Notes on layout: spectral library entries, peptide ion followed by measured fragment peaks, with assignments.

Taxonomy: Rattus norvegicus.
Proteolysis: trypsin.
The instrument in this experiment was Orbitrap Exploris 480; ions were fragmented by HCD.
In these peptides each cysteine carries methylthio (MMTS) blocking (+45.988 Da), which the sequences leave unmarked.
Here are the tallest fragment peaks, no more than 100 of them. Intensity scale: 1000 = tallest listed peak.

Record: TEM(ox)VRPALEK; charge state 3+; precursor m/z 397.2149
110.071: 1000
112.087: 59 = imm. R-NH3
120.081: 329
129.102: 918 = y1-H2O
130.086: 523 = y1-NH3
136.076: 267
142.123: 97
147.113: 794 = y1
155.082: 100
156.077: 70
159.092: 70
166.062: 91
168.065: 61
169.098: 91
169.134: 124
173.129: 66
175.120: 135
185.093: 120
185.165: 61
186.124: 73
187.144: 700
195.087: 112
203.103: 359 = a2
207.113: 518
213.087: 82 = b2-H2O
215.139: 129
221.129: 66
223.155: 162
230.114: 74
231.097: 101 = b2
234.123: 62
244.166: 81
249.160: 123
251.150: 756
252.109: 68
255.111: 63
258.145: 125 = y2-H2O
258.180: 70
259.073: 74
260.197: 125
266.160: 69
273.135: 67
276.157: 70 = y2
279.169: 62 = y5++
280.663: 208
284.173: 170
301.128: 175
339.149: 70
339.690: 328
347.152: 180
349.163: 66
354.200: 162
357.221: 61 = y6++
371.187: 114
372.165: 208
388.194: 153
388.695: 217
389.190: 121
401.170: 66
406.755: 116 = y7++
412.187: 57
414.212: 63
416.298: 62
416.689: 100
416.940: 83
423.260: 109
439.765: 65
445.197: 63
448.273: 254 = y8-CH4SO++
464.193: 57
480.273: 325 = y8++
493.728: 59
503.791: 61
512.796: 252 = y9-CH4SO++
514.356: 112
515.353: 173
517.274: 61
522.264: 168 = b9++
522.567: 57
535.227: 150
535.787: 104 = y9-H2O++
544.791: 311 = y9++
545.297: 393 = y9++ 13C
549.247: 78
551.231: 63
554.912: 57
557.327: 86 = y5
560.318: 345
596.249: 65
625.319: 75
658.391: 108
677.294: 146
680.337: 130
684.388: 64
693.297: 72
696.362: 105
710.790: 64
749.430: 82
813.436: 137
942.471: 58
Certainty: 0.99

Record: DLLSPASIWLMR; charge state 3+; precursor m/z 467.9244
115.087: 33
120.081: 81
130.065: 53
131.118: 25
132.081: 30
136.076: 38
141.102: 126 = internal-PA-CO
155.118: 39
156.101: 28
157.097: 43 = internal-SP-CO
159.092: 339 = imm. W
169.098: 123 = internal-PA
170.060: 58
173.128: 135
175.119: 195 = y1
183.113: 41
185.093: 80 = internal-SP
187.088: 36
197.129: 31
201.123: 900 = a2
229.118: 325 = b2
238.118: 153 = internal-SPA-H2O
249.650: 45
256.130: 149 = internal-SPA
272.176: 53 = internal-IW-CO
276.649: 31
289.132: 61 = y2-NH3
294.651: 177 = y4-NH3++
300.171: 59 = internal-IW
303.164: 47 = y4++
306.159: 168 = y2
325.151: 114
341.216: 37
342.204: 95 = b3
343.161: 50 = internal-SPAS
351.204: 39
369.213: 28 = internal-LSPA
371.157: 49
411.225: 38 = b4-H2O
419.243: 419 = y3
429.234: 122 = b4
438.240: 37
478.267: 64 = y8-H2O++
484.244: 36
487.266: 201 = y8++
546.830: 26
571.268: 37
588.290: 41 = y4-NH3
597.324: 54 = b6
605.323: 1000 = y4
607.320: 45
666.353: 52
684.356: 67 = b7
718.405: 132 = y5
720.408: 28
805.435: 282 = y6
876.482: 155 = y7
973.528: 72 = y8
Certainty: 0.99

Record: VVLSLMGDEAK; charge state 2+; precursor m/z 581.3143
110.071: 544
120.081: 385
129.065: 51
129.102: 387 = y1-H2O
130.086: 94 = y1-NH3
136.076: 288
143.117: 59
147.076: 64
147.113: 242 = y1
159.091: 53
171.112: 60
171.149: 1000 = a2
173.128: 145
175.088: 104
175.119: 430
183.112: 58
185.165: 99
197.129: 45
197.164: 45
199.144: 735 = b2
199.179: 108
200.144: 61
201.123: 571 = y2-NH3
205.096: 62
213.158: 72
215.139: 182
217.081: 49
218.148: 60 = y2
229.118: 247
231.148: 51
233.163: 95
237.132: 68
243.133: 112
246.089: 45
248.160: 88
249.159: 44
251.101: 46
252.109: 352
261.156: 43
265.119: 45
286.137: 83
296.194: 50 = internal-LSL-H2O
312.154: 50
312.227: 55 = b3
314.207: 46 = internal-LSL
322.188: 44
345.158: 114
348.185: 62
365.137: 87
381.247: 61 = b4-H2O
383.148: 209
389.253: 48
399.221: 63
437.196: 44
443.239: 50
449.237: 115
454.221: 168
462.213: 46 = y4
465.192: 51
482.217: 705
519.240: 219 = y5
526.282: 43
536.264: 66
553.292: 171
563.266: 93
564.243: 201
576.793: 150
578.272: 70
626.320: 45
649.314: 201
650.283: 376 = y6
727.371: 128
728.358: 61
744.272: 53
749.367: 43
762.400: 103
763.368: 284 = y7
773.440: 283
774.433: 81
775.410: 63
783.435: 42
819.419: 446
821.401: 58
850.396: 698 = y8
875.315: 68
897.482: 162
903.472: 67
914.516: 54
915.512: 70
920.509: 188
932.500: 145
935.398: 43
945.473: 62 = y9-H2O
963.481: 955 = y9
965.476: 60
968.511: 129
1014.483: 55
1033.587: 64
1062.539: 77 = y10
1152.566: 48
Certainty: 0.99

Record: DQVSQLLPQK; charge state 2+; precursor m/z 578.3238
110.071: 102
115.050: 22
120.081: 135
129.066: 44
129.102: 98 = y1-H2O
130.086: 44 = y1-NH3
133.061: 386
136.076: 122
147.113: 138 = y1
155.118: 110
169.134: 24
171.149: 125
173.092: 24
173.129: 34
175.119: 64
183.113: 25
184.071: 25
185.164: 187
187.108: 35 = internal-VS
198.123: 25 = internal-PQ-CO
199.144: 162
201.087: 25
201.123: 54
203.121: 177
209.056: 44
213.160: 89
216.098: 123 = a2
219.149: 33
221.129: 40
226.082: 80 = b2-H2O
226.119: 177 = internal-PQ
227.066: 146 = b2-NH3
229.117: 72
230.114: 28
231.116: 48
232.141: 25
242.150: 29 = internal-QL
244.093: 992 = b2
244.159: 57
251.108: 27
257.161: 30 = y2-H2O
258.142: 45 = y2-NH3
275.172: 54 = y2
297.156: 36
298.140: 49
312.228: 106
315.166: 34 = a3
329.182: 88 = internal-SQL
337.187: 40
342.202: 86
343.160: 134 = b3
345.223: 30
354.215: 45 = y3-H2O
357.252: 41
359.203: 39
372.224: 1000 = y3
376.219: 25
377.222: 34
428.252: 36 = internal-VSQL
430.197: 33 = b4
433.716: 34
442.265: 38 = internal-SQLL
447.216: 22
447.715: 30
485.308: 174 = y4
497.303: 41
516.293: 50
531.329: 64
541.336: 23
560.294: 36
587.328: 29
598.393: 93 = y5
614.354: 63
636.301: 27
644.346: 152
654.316: 33 = b6-NH3
659.369: 24
662.326: 58
671.335: 77 = b6
694.384: 62
709.426: 47 = y6-NH3
716.394: 193
726.451: 72 = y6
745.395: 254
757.366: 30
796.436: 28
797.460: 25
809.417: 56
813.481: 598 = y7
815.468: 115
844.463: 122
906.446: 25
910.429: 63
912.552: 348 = y8
924.440: 225
928.548: 29
943.509: 66
957.556: 100
1043.568: 30
1055.483: 60
Certainty: 0.99

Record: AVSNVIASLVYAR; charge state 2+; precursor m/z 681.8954
120.081: 85
129.102: 15
136.076: 24 = imm. Y
143.118: 301 = a2
147.113: 22
171.113: 221 = b2
174.088: 13 = internal-SN-CO
175.119: 49 = y1
185.056: 11
186.124: 39 = internal-NV-CO
187.108: 11 = internal-VS
197.165: 14
199.182: 12
201.123: 23 = internal-SL
202.082: 189 = internal-SN
214.118: 30 = internal-NV
215.103: 21
216.098: 12
217.135: 15
221.382: 11
225.160: 32
230.113: 12
233.165: 23
239.173: 14
240.135: 12 = b3-H2O
246.157: 34 = y2
256.129: 17
258.111: 23
258.145: 42 = b3
261.162: 15
273.157: 31
283.142: 18 = internal-VSN-H2O
301.108: 11
301.151: 183 = internal-VSN
311.134: 17
327.166: 27
329.144: 12
337.152: 23
339.205: 11
344.194: 22 = a4
354.176: 90 = b4-H2O
355.157: 52 = b4-NH3
369.214: 24
372.187: 176 = b4
375.190: 11
397.206: 19
400.219: 24 = internal-VSNV
409.219: 79 = y3
414.236: 26 = internal-SNVI
426.236: 73
428.214: 13
440.255: 11
443.262: 80 = a5
453.249: 31 = b5-H2O
454.229: 88 = b5-NH3
467.260: 19
468.248: 31
471.256: 174 = b5
485.274: 41
496.198: 13
508.289: 73 = y4
518.271: 13
539.316: 19
567.319: 29 = b6-NH3
584.340: 18 = b6
621.372: 66 = y5
635.372: 24
655.383: 13 = b7
672.363: 56
708.403: 269 = y6
734.443: 14
761.425: 12 = y7-H2O
779.440: 736 = y7
790.453: 12
793.396: 24
819.422: 76
848.446: 11
861.430: 15
862.435: 16
863.486: 31
874.523: 16 = y8-H2O
892.525: 1000 = y8
902.514: 24
948.464: 15
950.446: 13
956.459: 13
961.548: 15
991.591: 160 = y9
1035.489: 23
1067.538: 11
1084.527: 12
1104.641: 16
1105.642: 105 = y10
1106.628: 51
1119.528: 15
1174.652: 13 = y11-H2O
1175.645: 35 = y11-NH3
1192.668: 259 = y11
1203.650: 20
1302.711: 18
Certainty: 0.99

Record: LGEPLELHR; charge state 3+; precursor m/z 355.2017
110.071: 364 = imm. H
112.088: 43 = imm. R-NH3
114.595: 35
115.087: 39
120.081: 376
129.102: 95
130.066: 37
130.086: 69
136.076: 131
141.066: 137
143.118: 123 = a2
146.060: 30
147.113: 132
153.102: 73 = b2-H2O
157.134: 43
158.093: 56 = y1-NH3
159.077: 285
159.092: 140
166.062: 61
170.061: 48
171.113: 189 = b2
173.129: 42
175.119: 403 = y1
175.137: 33
181.097: 41
183.113: 56
183.149: 272
185.128: 51
187.071: 148
187.107: 145
199.181: 68
209.092: 36
211.144: 128
215.139: 52
224.118: 29
228.182: 29
229.156: 33
237.134: 71
241.610: 30
243.134: 58
249.099: 68
251.151: 49
252.109: 62
255.167: 31
256.176: 97
262.668: 233
267.110: 65
267.629: 36
272.172: 187
276.140: 376
284.125: 42 = internal-GEP
288.203: 43
290.140: 32
294.178: 33
300.153: 31 = b3
307.118: 32
312.178: 177 = y2
324.146: 75
334.198: 55 = y5++
336.204: 51
340.188: 87 = internal-EPL
346.153: 29
347.195: 422
348.167: 32
366.177: 35
367.738: 44
370.220: 125
373.721: 60 = y6-H2O++
381.169: 40
382.724: 1000 = y6++
385.257: 32
386.240: 33
387.271: 200
397.211: 32 = b4
399.178: 80
402.212: 76
411.226: 41
413.263: 59
425.262: 288 = y3
429.233: 34
432.257: 49
438.239: 116 = y7-H2O++
441.257: 110
451.745: 53
459.251: 33
460.261: 30
475.756: 40 = y8++
482.216: 122
496.257: 51
498.340: 161
500.224: 46
524.332: 160
525.323: 34
536.294: 39 = y4-H2O
537.285: 38
554.303: 578 = y4
576.254: 37
597.409: 137
667.388: 402 = y5
764.442: 470 = y6
Certainty: 0.99